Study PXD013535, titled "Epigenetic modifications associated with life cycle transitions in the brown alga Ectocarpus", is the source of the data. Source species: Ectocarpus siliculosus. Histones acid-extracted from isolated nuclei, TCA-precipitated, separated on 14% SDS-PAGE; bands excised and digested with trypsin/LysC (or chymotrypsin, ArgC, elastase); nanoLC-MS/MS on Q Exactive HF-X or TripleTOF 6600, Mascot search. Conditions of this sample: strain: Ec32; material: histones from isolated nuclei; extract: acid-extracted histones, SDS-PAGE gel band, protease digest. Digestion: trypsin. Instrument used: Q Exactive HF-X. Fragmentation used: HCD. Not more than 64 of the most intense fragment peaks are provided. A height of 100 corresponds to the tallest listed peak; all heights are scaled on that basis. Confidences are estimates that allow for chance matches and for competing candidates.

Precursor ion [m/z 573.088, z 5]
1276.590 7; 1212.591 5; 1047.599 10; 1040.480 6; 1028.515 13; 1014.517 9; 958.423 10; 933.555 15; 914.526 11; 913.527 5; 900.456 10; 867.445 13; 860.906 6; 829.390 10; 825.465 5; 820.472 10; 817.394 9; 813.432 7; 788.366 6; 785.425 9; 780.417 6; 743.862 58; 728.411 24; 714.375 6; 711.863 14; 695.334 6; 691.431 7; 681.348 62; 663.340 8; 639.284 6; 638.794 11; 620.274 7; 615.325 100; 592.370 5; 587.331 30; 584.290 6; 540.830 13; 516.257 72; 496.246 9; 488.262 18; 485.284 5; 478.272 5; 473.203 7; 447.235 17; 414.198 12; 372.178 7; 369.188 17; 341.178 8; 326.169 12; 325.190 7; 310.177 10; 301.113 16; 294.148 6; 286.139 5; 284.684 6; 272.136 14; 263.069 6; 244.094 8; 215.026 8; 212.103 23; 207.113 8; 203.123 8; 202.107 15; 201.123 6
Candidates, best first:
1. RDPFVIGDQLSFPLDM[+15.9949]FSVPHHYK (confidence 99%)
Intensity explained: 73%
Protein: Hypoxanthine phosphoribosyltransferase (Esi_0002_0301, D7FQD8)
Residues: 24-47
Measured neutral mass: 2860.404 Da
Order taken from the database: R1-D2, D15-M16, Y23-K24
Peak annotations: [(615.325, "b5"), (516.257, "b4"), (681.348, "y5"), (743.862, "y12^2+"), (587.331, "a5"), (728.411, "b6"), (488.262, "a4"), (369.188, "b3"), (447.235, "y3"), (301.113, "internal-GDQ"), (711.863, "y12-CH4SO^2+"), (272.136, "b2"), (1028.515, "b9"), (867.445, "y7"), (326.169, "internal-PLD"), (414.198, "internal-IGDQ"), (638.794, "y10^2+"), (310.177, "y2"), (900.456, "b8"), (496.246, "y12^3+"), (817.394, "y13^2+"), (1014.517, "y8"), (785.425, "b7"), (341.178, "y5^2+"), (244.094, "internal-DQ"), (663.340, "y11-CH4SO^2+"), (620.274, "internal-PLDM[+15.9949]F"), (372.178, "internal-PHH"), (1276.590, "y10"), (201.123, "internal-LS"), (695.334, "y11^2+"), (860.906, "y14^2+"), (780.417, "y6"), (263.069, "internal-DM[+15.9949]"), (584.290, "y4"), (286.139, "internal-IGD")]